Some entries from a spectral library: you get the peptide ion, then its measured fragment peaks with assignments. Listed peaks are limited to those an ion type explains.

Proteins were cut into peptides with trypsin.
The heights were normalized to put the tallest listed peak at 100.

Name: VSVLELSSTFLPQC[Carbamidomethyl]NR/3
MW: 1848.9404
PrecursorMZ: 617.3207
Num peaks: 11
120.080 5 immonium F
268.165 7 b3-18
286.175 7 b3
337.657 16 y5^2
528.307 7 b5
577.257 7 y4
641.391 9 b6
674.300 100 y5
728.411 7 b7
787.391 9 y6
832.415 5 y14^2
ID confidence: confident